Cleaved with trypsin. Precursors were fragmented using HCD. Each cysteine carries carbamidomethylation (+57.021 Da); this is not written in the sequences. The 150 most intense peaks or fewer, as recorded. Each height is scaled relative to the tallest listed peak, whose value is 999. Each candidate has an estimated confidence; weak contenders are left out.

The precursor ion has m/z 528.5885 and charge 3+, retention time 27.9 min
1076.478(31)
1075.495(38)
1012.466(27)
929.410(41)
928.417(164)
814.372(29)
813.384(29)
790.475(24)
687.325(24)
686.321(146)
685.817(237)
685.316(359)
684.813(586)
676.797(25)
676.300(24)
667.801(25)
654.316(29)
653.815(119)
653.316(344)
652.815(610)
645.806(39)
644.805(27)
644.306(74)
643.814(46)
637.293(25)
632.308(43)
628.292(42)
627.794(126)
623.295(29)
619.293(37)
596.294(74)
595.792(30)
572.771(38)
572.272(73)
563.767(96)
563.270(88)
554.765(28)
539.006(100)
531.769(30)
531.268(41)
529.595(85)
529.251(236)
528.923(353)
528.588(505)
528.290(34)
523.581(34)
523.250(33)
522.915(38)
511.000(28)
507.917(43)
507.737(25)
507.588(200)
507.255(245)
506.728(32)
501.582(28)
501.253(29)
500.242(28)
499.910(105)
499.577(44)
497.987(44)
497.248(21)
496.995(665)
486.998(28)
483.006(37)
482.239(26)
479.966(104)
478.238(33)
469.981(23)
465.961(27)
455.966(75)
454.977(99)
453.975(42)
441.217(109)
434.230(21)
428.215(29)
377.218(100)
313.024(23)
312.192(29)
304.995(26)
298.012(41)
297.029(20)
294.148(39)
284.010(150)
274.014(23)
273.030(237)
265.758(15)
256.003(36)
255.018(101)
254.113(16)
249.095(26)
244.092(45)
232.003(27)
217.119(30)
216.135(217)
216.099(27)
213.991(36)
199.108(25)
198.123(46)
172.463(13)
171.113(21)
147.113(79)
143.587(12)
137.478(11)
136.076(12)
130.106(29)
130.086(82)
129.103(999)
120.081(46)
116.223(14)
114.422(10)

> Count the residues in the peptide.
It contains 13 residues.

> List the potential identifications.
SKNELGRNEDFM(ox)K - 0.99

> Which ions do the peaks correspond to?
120.081  immonium F
129.103  y1-H2O
130.086  y1-NH3
130.106  y1-H2O M+1
147.113  y1
198.123  b2-H2O
199.108  b2-NH3
216.135  b2
294.148  y2
377.218  y3-CH4SO
441.217  y3
499.577  y12+++
506.728  y8++
507.255  p-CH4SO+++
507.588  p-CH4SO+++ M+1
522.915  p-NH3+++
523.250  p-NH3+++ M+1
523.581  p-NH3+++ M+2
528.588  p+++
528.923  p+++ M+1
531.268  y9-CH4SO++
531.769  y9-CH4SO++ M+1
563.270  y9++
563.767  y9++ M+1
572.272  b10++
572.771  b10++ M+1
595.792  y10-CH4SO++
627.794  y10++
628.292  y10++ M+1
637.293  b11-NH3++
645.806  b11++
652.815  y11-CH4SO++
653.316  y11-CH4SO++ M+1
653.815  y11-CH4SO++ M+2
654.316  y11-CH4SO++ M+3
676.300  y11-NH3++
676.797  y11-NH3++ M+1
684.813  y11++
685.316  y11++ M+1
685.817  y11++ M+2
686.321  y11++ M+3